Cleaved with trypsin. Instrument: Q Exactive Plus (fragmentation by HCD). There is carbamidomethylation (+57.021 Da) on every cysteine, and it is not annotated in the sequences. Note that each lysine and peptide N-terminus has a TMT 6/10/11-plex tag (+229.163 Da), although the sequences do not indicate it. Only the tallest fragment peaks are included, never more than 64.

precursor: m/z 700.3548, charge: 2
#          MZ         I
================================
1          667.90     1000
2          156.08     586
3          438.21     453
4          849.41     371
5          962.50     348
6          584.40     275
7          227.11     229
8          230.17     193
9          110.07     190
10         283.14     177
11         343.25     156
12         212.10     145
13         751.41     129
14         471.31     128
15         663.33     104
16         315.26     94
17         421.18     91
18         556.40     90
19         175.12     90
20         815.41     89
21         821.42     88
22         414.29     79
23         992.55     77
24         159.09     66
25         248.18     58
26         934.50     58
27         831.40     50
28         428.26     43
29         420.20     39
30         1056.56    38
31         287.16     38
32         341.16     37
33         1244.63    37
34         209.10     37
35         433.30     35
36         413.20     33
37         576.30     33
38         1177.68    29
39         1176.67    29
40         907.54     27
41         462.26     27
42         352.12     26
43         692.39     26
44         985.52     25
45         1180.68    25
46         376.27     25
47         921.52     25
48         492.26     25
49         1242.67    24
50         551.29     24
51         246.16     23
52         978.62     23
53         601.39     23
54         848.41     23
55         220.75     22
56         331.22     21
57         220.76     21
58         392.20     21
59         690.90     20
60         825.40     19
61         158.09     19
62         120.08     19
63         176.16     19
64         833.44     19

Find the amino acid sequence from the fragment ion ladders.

Precursor at m/z 700.3548 and 2+, hence neutral mass 1398.695 Da.

y ions read from the C-terminal end; the starting point is water plus a proton (19.018):
y1 156.08: +137.06 = H
y2 227.11: +71.03 = A
y3 341.16: +114.05 = N
y4 438.21: +97.05 = P
y5 551.29: +113.08 = L/I
Delta mass, final y ion to intact peptide (MH+): 848.41 = a stretch that the mass alone does not identify

From the N-terminus, the b series, with one proton (1.007) as its origin:
b1 331.22: +330.21 = T with the terminal +229.16
b2 462.26: +131.04 = M
b3 576.30: +114.04 = N
b4 663.33: +87.03 = S
b5 849.41: +186.08 = W
b6 962.50: +113.09 = L/I
b ion 1244.63: +282.13 = a stretch that the mass alone does not identify
Whole peptide (MH+, less water) minus the last b ion: 137.06 = H

It matches TMNSWIPNAH, which is 1398.692 Da by calculation. The ladders do not distinguish L from I.

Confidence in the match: high, 99%
What each peak is: immonium H (110.07); y1 (156.08); immonium W (159.09); y2-18 (209.10); internal PN (212.10); y2 (227.11); tag ion (230.17); internal PNA (283.14); b1 (331.22); y3 (341.16); y4-18 (420.20); y4-17 (421.18); y4 (438.21); b2 (462.26); y5 (551.29); b3 (576.30); b4 (663.33); a5 (821.42); b5-18 (831.40); b5 (849.41); a6 (934.50); b6 (962.50); b9 (1244.63)